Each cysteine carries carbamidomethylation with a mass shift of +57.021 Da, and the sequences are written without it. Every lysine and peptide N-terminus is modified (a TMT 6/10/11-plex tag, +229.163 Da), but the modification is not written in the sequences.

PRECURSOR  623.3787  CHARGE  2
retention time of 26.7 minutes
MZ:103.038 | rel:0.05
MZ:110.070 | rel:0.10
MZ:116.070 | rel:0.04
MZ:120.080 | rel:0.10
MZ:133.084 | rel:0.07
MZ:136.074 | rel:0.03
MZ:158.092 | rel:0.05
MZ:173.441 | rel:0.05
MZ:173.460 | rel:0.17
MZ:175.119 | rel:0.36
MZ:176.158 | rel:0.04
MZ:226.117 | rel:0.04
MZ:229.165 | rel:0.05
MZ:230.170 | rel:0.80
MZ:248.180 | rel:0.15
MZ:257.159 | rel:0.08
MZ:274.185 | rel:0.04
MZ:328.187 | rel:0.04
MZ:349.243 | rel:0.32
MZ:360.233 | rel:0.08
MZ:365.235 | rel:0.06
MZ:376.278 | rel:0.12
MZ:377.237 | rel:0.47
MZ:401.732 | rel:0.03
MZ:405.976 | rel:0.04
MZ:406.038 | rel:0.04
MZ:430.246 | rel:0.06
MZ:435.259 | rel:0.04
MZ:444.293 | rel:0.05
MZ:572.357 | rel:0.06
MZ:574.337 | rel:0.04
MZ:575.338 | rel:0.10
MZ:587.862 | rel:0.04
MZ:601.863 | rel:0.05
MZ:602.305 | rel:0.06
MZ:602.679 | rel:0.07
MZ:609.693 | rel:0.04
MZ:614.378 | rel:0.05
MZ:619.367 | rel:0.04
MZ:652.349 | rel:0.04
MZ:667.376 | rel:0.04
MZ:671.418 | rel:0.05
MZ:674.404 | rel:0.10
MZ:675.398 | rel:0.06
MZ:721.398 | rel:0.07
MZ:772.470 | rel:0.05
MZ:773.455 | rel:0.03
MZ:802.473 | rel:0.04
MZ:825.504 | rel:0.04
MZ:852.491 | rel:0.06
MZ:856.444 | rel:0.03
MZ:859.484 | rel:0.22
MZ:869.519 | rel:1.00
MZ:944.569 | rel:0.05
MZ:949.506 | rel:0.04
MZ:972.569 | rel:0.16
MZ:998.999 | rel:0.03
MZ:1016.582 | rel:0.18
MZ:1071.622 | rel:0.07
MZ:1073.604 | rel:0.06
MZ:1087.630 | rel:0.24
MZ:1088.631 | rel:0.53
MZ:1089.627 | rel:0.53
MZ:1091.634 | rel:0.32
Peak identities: imm. F = 120.080; y1-NH3 = 158.092; y1 = 175.119; intact tag = 230.170; y2-NH3 = 257.159; y2 = 274.185; a1 = 349.243; b1 = 377.237; y8++ = 435.259; y4 = 444.293; y5 = 572.357; b3 = 575.338; parent-H2O++ = 614.378; y6 = 671.418; b4 = 674.404; y7 = 772.470; b5 = 802.473; y8-NH3 = 852.491; b6 = 859.484; y8 = 869.519; a7 = 944.569; b7 = 972.569
Call: FPTVQGIVR
Assignment confidence: 99%
Modified residues: only the fixed ones | Monoisotopic mass: 1244.7444 Da | Matched intensity: 52% | Cleavages seen: 8 of 8 | Observed mass: 1244.743 Da | Residues the ladder does not order: none

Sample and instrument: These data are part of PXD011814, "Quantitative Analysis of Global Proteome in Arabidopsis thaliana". Organism: Arabidopsis thaliana. Recorded for this sample: material: seedling. Proteins were cut into peptides with trypsin. Acquisition details: instrument Q Exactive, fragmentation HCD.